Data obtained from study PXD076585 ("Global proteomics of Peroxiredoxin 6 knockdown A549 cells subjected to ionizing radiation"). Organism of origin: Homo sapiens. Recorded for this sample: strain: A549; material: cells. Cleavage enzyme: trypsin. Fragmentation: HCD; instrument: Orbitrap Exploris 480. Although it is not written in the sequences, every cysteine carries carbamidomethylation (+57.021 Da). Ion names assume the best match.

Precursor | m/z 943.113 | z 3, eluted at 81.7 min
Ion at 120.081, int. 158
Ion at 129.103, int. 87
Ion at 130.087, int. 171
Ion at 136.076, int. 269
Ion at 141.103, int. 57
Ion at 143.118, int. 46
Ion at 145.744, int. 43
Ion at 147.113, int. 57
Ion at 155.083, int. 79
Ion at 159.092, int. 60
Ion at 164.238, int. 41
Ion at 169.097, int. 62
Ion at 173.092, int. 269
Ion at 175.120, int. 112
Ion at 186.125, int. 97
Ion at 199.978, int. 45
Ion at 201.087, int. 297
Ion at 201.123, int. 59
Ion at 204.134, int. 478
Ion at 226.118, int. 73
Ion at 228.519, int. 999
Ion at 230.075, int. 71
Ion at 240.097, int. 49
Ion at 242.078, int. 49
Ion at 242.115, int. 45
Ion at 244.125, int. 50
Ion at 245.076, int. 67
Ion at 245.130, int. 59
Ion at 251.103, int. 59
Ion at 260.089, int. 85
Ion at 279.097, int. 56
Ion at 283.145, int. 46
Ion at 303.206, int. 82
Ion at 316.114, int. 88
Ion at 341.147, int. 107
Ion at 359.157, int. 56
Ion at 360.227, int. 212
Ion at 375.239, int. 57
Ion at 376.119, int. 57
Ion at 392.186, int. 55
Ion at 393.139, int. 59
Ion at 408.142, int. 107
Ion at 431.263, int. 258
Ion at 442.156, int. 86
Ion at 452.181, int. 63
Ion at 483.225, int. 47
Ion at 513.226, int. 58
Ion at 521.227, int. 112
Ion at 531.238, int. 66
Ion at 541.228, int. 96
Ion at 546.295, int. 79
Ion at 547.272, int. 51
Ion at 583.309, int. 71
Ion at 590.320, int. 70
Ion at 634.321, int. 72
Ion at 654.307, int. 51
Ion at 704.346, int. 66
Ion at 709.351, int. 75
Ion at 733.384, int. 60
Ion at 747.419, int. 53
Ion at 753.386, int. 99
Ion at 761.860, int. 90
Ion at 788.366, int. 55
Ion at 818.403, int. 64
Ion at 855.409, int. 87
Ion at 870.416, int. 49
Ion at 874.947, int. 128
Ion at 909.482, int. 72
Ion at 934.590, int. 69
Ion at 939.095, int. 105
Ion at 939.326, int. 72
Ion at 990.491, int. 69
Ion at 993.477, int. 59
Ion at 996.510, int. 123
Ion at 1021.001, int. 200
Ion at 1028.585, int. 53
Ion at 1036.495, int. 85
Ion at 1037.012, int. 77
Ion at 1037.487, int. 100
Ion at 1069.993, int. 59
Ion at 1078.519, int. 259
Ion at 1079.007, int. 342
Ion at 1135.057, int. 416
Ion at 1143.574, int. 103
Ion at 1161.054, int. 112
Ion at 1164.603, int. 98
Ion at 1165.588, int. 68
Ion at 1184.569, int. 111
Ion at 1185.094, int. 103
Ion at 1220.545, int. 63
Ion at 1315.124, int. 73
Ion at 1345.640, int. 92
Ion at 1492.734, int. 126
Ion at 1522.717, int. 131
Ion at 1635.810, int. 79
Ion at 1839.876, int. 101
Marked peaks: nothing assigned
Candidates: unassigned